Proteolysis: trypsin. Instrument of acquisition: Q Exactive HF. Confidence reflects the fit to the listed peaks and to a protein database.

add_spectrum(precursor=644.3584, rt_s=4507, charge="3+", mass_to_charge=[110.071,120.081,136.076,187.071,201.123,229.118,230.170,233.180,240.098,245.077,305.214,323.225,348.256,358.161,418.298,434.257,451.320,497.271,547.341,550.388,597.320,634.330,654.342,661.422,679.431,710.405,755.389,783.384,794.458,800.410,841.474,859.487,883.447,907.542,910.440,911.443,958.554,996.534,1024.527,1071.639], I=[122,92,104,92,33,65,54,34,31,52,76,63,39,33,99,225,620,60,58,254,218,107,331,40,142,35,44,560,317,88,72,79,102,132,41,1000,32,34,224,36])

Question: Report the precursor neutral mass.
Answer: (m/z − 1.00728) × 3 = 1930.053 Da.

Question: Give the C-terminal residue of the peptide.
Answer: The residue is lysine (K).

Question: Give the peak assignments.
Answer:
imm(Y)	136.076
internal GE	187.071
internal LD-CO	201.123
internal LD	229.118
internal DE	245.077
tag ion	305.214
internal LDE	358.161
b1	434.257
y1	451.320
y2	550.388
b2	597.320
b3	654.342
y3-H2O	661.422
y3	679.431
a4	755.389
b4	783.384
y4	794.458
a5	883.447
y5	907.542
b5	911.443
a6	996.534
b6	1024.527

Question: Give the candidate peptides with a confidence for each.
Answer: [+304.2071]-EYGEQILDEVK[+304.2071]
Match confidence: confident, 99%

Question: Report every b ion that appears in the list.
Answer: b1, b2, b3, b4, b5 and b6.

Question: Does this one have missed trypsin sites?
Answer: Zero.

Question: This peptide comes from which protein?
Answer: NIMA-related kinase 3 (Nek3, D3ZTD6), residues 277 to 287.

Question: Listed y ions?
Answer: y1, y2, y3, y4 and y5.